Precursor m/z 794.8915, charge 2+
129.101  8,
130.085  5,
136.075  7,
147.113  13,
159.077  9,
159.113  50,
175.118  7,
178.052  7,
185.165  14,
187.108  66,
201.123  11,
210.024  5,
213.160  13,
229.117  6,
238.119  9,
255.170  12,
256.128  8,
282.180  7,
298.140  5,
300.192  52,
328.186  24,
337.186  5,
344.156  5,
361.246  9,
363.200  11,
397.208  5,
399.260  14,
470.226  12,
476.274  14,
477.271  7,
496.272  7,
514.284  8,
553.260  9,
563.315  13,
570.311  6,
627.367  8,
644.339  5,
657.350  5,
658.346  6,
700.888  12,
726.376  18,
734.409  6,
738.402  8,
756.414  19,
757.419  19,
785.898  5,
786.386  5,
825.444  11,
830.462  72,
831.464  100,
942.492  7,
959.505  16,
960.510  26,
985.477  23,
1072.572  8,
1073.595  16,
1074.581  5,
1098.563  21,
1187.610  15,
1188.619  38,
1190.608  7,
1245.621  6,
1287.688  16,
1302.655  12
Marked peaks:
ion	m/z
immonium Y	136.075
b2	159.077
y1	175.118
b4	344.156
y3	363.200
y4	476.274
y5	563.315
y6	726.376
prec-18(2+)	785.898
prec-17(2+)	786.386
y7	825.444
y8	985.477
y9	1098.563
y10	1245.621
y11	1302.655
What it could be: {"TGQGFLC[Carbamidomethyl]VYSITSR": "very strong, 99%"}
Formula: C69H109N19O22S; Monoisotopic mass: 1587.7715 Da; Error: -1.9 ppm; Explained intensity: 17%; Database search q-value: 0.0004
Further peaks fit a co-eluting peptide: SVLVDLEPGTVDTIK, 2+, precursor 793.44. Ions: y1 147.113, b2 187.108, b3 300.192, y3 361.246, b4 399.260, b5 514.284, b6 627.367, b7 756.414, y8 830.462, y9 959.505, y11 1187.610

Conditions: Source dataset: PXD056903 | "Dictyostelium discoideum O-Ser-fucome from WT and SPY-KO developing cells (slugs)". Species: Dictyostelium discoideum. Conditions of this sample: strain: AX3; genotype: wild type; treatment: immunoprecipitation with anti-O-Ser-fucose antibody; extract: anti-FOS immunoprecipitate. Digestion enzyme: trypsin. Setup: Q Exactive Plus, HCD.